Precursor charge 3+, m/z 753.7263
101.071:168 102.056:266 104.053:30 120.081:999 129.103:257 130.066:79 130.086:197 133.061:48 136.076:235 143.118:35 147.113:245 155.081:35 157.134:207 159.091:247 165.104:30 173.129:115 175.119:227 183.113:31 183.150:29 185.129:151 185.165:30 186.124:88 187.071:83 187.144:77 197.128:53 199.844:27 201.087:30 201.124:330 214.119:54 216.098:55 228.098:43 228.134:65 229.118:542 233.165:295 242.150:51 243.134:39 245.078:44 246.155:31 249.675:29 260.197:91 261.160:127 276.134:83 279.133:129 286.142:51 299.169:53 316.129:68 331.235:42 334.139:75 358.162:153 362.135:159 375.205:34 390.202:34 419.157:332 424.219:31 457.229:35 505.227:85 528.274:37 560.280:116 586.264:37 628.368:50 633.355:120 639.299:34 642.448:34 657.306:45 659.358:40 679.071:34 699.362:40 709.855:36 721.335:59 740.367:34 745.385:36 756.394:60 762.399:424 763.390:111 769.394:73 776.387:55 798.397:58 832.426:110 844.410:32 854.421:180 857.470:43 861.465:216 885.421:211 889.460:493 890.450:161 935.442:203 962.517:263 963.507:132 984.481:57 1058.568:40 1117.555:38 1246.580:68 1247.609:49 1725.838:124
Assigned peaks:
147.11  y(1)
260.20  y(2)
331.24  y(3)
633.36  y(6)
762.40  y(7)
861.47  y(8)
962.52  y(9)
229.12  b(2)
457.23  b(4)
586.26  b(5)
699.36  b(6)
885.42  b(8)
984.48  b(9)
129.10  y(1)-18
130.09  y(1)-17
1058.57  y(10)-17
201.12  a(2)
286.14  GEV internal
358.16  EVE internal
102.06  imm. E
Best candidate: VEVEELGEVEALTVESNTAIK
Posterior probability: 98%
Monoisotopic mass: 2258.1529 Da
Share of listed intensity explained: 32%
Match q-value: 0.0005
Organism: Trypanosoma brucei
Order not fixed by the main ion series: V1-E2, V3-E4, G7-E8, E10-L12, S16-T18

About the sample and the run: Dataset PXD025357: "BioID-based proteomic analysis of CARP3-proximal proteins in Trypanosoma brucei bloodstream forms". The origin of the sample is Trypanosoma brucei. Conditions of this sample: material: cells; time: bloodstream form. Enzyme: trypsin. Tandem mass spectra were obtained on Q Exactive. Where isotope peaks gave a fragment's charge, it was converted to its singly charged m/z.